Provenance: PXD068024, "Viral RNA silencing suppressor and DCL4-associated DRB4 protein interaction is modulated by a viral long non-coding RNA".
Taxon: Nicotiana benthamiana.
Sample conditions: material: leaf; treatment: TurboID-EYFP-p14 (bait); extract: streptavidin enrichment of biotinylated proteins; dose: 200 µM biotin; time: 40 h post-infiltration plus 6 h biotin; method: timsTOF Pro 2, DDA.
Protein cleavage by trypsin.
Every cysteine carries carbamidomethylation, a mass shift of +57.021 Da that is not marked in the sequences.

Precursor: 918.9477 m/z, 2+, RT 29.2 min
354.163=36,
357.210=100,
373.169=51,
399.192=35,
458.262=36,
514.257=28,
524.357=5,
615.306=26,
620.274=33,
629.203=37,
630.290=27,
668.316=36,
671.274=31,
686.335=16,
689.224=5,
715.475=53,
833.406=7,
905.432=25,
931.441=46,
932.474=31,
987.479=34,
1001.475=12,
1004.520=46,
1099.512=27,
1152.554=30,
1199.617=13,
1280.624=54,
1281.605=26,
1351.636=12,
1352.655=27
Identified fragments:
373.169	b4
668.316	b7-18
686.335	b7
833.406	b8
905.432	y9
932.474	b9
987.479	y10-17
1004.520	y10
1280.624	y12
1351.636	y13
Ranking:
#1 TAEALAEFVNSEGGTNVK - 90%
PTMs: none
Chemical formula: C78H125N21O30
Precursor error: -5.0 ppm
Matched intensity: 33%
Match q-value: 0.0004
Neutral mass: 1835.881 Da